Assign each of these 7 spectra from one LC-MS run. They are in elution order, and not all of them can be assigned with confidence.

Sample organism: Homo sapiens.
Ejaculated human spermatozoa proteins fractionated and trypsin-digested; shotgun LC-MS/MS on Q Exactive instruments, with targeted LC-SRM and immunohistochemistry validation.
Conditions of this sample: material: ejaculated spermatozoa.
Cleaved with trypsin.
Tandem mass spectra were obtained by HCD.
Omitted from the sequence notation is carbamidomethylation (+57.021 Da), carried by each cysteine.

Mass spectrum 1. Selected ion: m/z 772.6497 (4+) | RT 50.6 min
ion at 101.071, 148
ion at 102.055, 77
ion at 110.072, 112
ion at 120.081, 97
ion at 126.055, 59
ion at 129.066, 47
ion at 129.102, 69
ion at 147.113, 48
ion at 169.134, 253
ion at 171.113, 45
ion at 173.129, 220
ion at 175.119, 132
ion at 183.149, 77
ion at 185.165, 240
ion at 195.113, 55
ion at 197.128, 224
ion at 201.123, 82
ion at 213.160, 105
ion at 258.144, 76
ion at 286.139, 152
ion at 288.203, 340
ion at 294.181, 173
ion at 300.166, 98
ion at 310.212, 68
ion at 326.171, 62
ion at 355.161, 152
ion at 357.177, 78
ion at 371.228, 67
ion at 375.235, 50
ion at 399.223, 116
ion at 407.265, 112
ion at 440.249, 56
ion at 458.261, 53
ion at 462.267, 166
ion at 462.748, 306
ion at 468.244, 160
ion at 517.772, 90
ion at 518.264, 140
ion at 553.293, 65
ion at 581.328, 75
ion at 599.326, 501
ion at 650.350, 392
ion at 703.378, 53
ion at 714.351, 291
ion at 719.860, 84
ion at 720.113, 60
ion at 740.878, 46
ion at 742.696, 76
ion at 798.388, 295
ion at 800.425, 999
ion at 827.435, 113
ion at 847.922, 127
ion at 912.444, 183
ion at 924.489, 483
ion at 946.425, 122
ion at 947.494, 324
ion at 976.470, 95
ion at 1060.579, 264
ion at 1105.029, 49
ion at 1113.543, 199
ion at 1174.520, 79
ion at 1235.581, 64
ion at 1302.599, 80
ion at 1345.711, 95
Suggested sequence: VIPPVLGADPFSDRLDDVEQPLDHSSLR (0.90)
Fragment matches: 101.071 imm Q | 102.055 imm E | 110.072 imm H | 120.081 imm F | 175.119 y1 | 185.165 a2 | 213.160 b2 | 288.203 y2 | 294.181 int(PPV) | 300.166 y5++ | 310.212 b3 | 326.171 int(PLD) | 355.161 int(EQP) | 357.177 int(VEQ) | 375.235 y3 | 407.265 b4 | 462.267 y4 | 462.748 y8++ | 468.244 int(EQPL) | 517.772 y9-H2O++ | 518.264 y9-NH3++ | 553.293 int(PVLGAD) | 599.326 y5 | 714.351 y6 | 742.696 y19+++ | 827.435 y7 | 924.489 y8 | 1105.029 y19-NH3++ | 1113.543 y19++

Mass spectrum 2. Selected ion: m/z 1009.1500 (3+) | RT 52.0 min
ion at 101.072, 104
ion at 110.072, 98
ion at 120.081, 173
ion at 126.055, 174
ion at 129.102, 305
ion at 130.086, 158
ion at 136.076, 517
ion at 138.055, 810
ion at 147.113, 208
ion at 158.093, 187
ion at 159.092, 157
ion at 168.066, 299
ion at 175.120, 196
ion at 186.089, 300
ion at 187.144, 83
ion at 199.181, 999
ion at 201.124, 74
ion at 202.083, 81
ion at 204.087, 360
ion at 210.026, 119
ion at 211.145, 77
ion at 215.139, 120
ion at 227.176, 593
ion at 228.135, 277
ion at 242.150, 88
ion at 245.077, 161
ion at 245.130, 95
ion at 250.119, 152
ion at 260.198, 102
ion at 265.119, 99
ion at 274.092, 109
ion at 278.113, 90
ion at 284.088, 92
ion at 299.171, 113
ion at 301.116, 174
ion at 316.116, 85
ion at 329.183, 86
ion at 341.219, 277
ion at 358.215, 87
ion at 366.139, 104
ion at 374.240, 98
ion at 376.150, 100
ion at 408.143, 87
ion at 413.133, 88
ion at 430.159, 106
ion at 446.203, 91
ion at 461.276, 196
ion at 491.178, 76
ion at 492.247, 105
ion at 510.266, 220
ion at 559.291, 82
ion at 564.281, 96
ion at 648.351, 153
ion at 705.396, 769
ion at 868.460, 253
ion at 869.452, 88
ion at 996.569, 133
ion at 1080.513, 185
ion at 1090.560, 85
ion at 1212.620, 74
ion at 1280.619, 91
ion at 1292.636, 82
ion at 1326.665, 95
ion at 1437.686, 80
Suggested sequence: LLNADEYTLNYMEQNTDKYPFSNLK picked at isotope +1 (0.90)
Fragment matches: 101.072 imm Q | 120.081 imm F | 129.102 y1-H2O | 130.086 y1-NH3 | 136.076 imm Y | 147.113 y1 | 158.093 int(NA-CO) | 186.089 int(NA) | 187.144 int(TL-CO) | 199.181 a2 | 202.083 int(SN) | 215.139 int(TL) | 227.176 b2 | 228.135 int(LN) | 245.077 int(DE) | 245.130 int(PF) | 250.119 int(NY-CO) | 260.198 y2 | 265.119 int(YT) | 278.113 int(NY) | 299.171 int(LNA) | 301.116 int(NAD) | 316.116 int(ADE) | 329.183 int(TLN) | 341.219 b3 | 374.240 y3 | 408.143 int(DEY) | 430.159 int(NADE) | 446.203 int(PFSN) | 461.276 y4 | 492.247 int(YTLN) | 559.291 int(PFSNL) | 705.396 y6 | 868.460 y7 | 1212.620 y10 | 1326.665 y11

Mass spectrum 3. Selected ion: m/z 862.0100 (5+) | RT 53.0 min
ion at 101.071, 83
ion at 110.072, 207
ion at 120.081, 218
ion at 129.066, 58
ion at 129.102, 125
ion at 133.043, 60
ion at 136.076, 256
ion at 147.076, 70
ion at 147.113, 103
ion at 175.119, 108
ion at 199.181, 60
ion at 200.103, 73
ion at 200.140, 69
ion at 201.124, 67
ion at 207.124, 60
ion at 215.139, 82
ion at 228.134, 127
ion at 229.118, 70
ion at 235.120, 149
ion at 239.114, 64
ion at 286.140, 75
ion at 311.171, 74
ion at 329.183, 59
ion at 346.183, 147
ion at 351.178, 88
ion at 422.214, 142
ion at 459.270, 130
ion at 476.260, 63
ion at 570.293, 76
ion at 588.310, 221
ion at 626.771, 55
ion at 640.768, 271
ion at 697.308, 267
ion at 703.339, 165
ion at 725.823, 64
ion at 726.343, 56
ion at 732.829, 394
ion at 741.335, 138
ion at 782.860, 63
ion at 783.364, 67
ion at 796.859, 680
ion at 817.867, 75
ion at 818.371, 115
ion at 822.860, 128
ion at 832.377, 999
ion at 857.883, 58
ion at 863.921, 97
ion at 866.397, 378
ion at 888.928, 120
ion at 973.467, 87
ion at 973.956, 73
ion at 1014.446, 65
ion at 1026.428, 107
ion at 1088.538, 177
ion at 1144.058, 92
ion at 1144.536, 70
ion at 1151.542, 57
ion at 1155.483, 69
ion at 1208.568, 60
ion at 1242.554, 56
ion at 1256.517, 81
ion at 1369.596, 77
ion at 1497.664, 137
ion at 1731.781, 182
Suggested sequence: AAAHAFESNDHELAQAIIDGANITLPHGALTECYDELGNR picked at isotope +1 (0.45); AAAHAFESNDHELAQAIIDGAN[Deamidated]ITLPHGALTECYDELGNR (0.40)
Deamidation and a 13C precursor both add about 1 Da.
Fragment matches for the first candidate: 101.071 imm Q | 110.072 imm H | 120.081 imm F | 129.066 int(GA) | 133.043 imm C(cam) | 136.076 imm Y | 175.119 y1 | 200.103 int(AQ) | 200.140 int(NI-CO) | 201.124 int(ID-CO) | 207.124 int(PH-CO) | 215.139 int(IT) | 228.134 int(NI) | 229.118 int(ID) | 235.120 int(PH) | 286.140 y5-NH3++ | 311.171 int(NIT-H2O) | 329.183 int(NIT) | 346.183 y3 | 351.178 b4 | 422.214 b5 | 459.270 y4 | 476.260 int(PHGAL) | 570.293 y5-H2O | 588.310 y5 | 640.768 b12++ | 697.308 b13++ | 703.339 y6 | 732.829 b14++ | 796.859 b15++ | 817.867 y14++ | 818.371 y14++ M+1 | 832.377 b16++ | 857.883 y15-NH3++ | 866.397 y7 | 888.928 b17++ | 973.467 y17++ | 1014.446 b10 | 1026.428 y8 | 1155.483 y9 | 1208.568 y22++ | 1256.517 y10 | 1369.596 y11 | 1497.664 y13 | 1731.781 y15

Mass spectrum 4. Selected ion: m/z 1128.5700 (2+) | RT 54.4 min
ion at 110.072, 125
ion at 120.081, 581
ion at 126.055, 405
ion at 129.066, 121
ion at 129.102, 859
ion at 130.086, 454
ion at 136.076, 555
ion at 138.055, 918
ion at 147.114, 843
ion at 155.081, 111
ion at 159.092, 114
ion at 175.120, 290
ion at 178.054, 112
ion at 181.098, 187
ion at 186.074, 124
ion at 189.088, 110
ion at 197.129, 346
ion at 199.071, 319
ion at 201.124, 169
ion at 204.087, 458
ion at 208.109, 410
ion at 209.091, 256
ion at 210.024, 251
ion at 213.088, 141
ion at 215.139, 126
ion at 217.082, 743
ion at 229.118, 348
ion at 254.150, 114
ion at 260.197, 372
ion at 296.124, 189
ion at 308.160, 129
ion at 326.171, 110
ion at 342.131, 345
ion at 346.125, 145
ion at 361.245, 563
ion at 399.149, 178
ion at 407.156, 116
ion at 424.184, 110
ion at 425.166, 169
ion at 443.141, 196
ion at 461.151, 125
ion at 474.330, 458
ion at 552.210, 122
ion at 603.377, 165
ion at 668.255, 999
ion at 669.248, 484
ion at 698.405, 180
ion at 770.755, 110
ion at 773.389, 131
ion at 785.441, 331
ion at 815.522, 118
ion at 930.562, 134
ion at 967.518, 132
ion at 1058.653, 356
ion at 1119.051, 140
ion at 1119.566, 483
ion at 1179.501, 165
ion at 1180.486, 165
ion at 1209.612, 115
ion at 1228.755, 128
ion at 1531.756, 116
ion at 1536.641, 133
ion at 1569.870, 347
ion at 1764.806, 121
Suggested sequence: QPSEEDPDEGIKDLVEITLK picked at isotope +1 (0.90)
Fragment matches: 129.102 y1-H2O | 130.086 y1-NH3 | 147.114 y1 | 189.088 int(SE-CO) | 197.129 int(IT-H2O) | 199.071 int(SE-H2O) | 201.124 int(DL-CO) | 208.109 b2-H2O | 209.091 b2-NH3 | 213.088 int(DP) | 215.139 int(IT) | 217.082 int(SE) | 229.118 int(DL) | 260.197 y2 | 296.124 b3-NH3 | 342.131 int(EDP) | 346.125 int(SEE) | 361.245 y3 | 399.149 int(PDEG) | 424.184 b4-H2O | 425.166 b4-NH3 | 461.151 int(SEED) | 474.330 y4 | 603.377 y5 | 668.255 b6-H2O | 669.248 b6-NH3 | 785.441 y14++ | 815.522 y7 | 930.562 y8 | 1058.653 y9 | 1119.051 parent-H2O++ | 1119.566 parent-NH3++ | 1179.501 b11-H2O | 1180.486 b11-NH3 | 1228.755 y11 | 1569.870 y14 | 1764.806 b16-NH3

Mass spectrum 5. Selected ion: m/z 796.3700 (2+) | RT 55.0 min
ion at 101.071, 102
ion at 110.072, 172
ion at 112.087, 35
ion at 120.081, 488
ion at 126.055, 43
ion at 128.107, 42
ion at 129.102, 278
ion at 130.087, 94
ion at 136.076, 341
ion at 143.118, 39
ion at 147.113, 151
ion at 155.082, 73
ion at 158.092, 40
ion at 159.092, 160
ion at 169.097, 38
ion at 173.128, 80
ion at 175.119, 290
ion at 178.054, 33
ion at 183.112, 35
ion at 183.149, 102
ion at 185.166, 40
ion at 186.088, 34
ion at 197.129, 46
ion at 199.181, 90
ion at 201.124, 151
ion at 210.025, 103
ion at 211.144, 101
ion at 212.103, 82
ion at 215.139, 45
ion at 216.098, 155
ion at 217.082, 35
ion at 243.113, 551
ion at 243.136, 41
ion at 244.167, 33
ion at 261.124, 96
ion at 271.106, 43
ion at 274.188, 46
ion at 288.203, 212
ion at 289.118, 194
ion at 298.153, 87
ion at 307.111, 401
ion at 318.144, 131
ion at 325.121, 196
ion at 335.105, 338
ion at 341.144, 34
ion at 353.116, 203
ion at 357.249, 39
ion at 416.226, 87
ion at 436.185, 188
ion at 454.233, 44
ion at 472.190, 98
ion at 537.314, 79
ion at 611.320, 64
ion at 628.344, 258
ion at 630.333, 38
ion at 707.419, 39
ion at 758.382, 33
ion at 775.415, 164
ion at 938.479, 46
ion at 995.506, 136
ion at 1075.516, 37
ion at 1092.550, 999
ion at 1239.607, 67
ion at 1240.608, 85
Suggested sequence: [Acetyl]-M[Oxidation]YFPGYFPNELR (0.99)
Fragment matches: 112.087 imm R-NH3 | 120.081 imm F | 136.076 imm Y | 155.082 int(PG) | 158.092 y1-NH3 | 175.119 y1 | 212.103 int(PN) | 215.139 int(EL-CO) | 243.136 int(EL) | 288.203 y2 | 289.118 b2-CH4SO | 318.144 int(PGY) | 325.121 a2 | 335.105 b2-H2O | 341.144 int(PNE) | 353.116 b2 | 436.185 b3-CH4SO | 454.233 int(PNEL) | 472.190 a3 | 611.320 y5-NH3 | 628.344 y5 | 758.382 y6-NH3 | 775.415 y6 | 938.479 y7 | 995.506 y8 | 1075.516 y9-NH3 | 1092.550 y9 | 1239.607 y10 | 1240.608 y10 M+1

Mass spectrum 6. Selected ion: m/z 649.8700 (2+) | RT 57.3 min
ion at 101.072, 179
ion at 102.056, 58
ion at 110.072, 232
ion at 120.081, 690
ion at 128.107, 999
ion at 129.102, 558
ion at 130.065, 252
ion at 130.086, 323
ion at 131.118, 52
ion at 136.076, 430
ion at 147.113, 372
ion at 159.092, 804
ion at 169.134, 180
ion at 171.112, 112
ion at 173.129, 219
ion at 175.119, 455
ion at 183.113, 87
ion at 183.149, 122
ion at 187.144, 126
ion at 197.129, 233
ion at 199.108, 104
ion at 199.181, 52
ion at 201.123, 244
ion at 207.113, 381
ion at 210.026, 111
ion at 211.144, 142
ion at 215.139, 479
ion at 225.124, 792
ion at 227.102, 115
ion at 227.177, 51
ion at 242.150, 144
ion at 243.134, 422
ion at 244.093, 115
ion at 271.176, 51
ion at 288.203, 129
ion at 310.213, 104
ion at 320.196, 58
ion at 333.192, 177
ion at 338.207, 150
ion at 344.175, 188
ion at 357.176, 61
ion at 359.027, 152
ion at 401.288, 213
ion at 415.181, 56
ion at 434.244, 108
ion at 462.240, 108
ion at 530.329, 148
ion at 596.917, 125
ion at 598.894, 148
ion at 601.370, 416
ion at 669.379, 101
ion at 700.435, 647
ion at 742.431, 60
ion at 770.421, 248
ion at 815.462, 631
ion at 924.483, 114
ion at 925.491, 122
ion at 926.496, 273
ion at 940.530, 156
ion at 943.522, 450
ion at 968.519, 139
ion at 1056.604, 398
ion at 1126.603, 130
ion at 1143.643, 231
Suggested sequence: [Acetyl]-LSLQDVAELIR (0.99)
Fragment matches: 101.072 imm Q | 102.056 imm E | 128.107 a1 | 171.112 int(VA) | 173.129 int(SL-CO) | 175.119 y1 | 183.113 int(SL-H2O) | 199.181 int(LI-CO) | 201.123 int(SL) | 215.139 a2 | 225.124 b2-H2O | 227.177 int(LI) | 242.150 int(LQ) | 243.134 b2 | 244.093 int(QD) | 271.176 y2-NH3 | 288.203 y2 | 338.207 b3-H2O | 357.176 int(LQD) | 401.288 y3 | 415.181 int(DVAE) | 530.329 y4 | 601.370 y5 | 700.435 y6 | 815.462 y7 | 926.496 y8-NH3 | 943.522 y8 | 1056.604 y9 | 1126.603 y10-NH3 | 1143.643 y10

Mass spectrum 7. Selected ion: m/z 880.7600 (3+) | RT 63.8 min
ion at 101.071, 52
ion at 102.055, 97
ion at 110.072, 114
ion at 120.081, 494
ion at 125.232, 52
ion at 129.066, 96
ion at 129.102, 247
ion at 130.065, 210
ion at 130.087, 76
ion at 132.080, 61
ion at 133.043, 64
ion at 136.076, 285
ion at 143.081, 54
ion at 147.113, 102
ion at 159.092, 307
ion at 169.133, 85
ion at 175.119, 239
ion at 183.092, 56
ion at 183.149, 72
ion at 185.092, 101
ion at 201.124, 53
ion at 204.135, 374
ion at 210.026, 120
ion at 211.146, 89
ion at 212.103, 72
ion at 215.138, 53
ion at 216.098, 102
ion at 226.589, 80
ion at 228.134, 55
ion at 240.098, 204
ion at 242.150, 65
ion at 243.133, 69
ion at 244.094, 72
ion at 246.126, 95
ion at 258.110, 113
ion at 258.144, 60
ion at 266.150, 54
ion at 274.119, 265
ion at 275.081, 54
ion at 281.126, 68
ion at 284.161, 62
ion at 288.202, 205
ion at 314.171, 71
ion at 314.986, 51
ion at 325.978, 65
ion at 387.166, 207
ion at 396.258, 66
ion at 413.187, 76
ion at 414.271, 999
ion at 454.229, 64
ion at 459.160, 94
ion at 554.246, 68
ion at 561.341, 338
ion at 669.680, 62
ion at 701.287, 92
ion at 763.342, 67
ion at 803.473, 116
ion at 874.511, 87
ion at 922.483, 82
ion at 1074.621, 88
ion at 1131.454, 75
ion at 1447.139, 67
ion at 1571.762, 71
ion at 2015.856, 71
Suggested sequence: EQFSQGSPSNCLETSLAEIFPLGK picked at isotope +1 (0.85)
Fragment matches: 101.071 imm Q | 102.055 a1 | 120.081 imm F | 129.102 y1-H2O | 130.087 y1-NH3 | 133.043 imm C(cam) | 147.113 y1 | 183.149 int(PL-CO) | 185.092 int(SP) | 201.124 int(SL) | 204.135 y2 | 211.146 int(PL) | 215.138 int(LE-CO) | 216.098 int(SQ) | 240.098 b2-H2O | 243.133 int(LE) | 258.110 b2 | 275.081 int(NC) | 314.171 int(LAE) | 387.166 b3-H2O | 414.271 y4 | 561.341 y5 | 803.473 y7 | 874.511 y8 | 1074.621 y10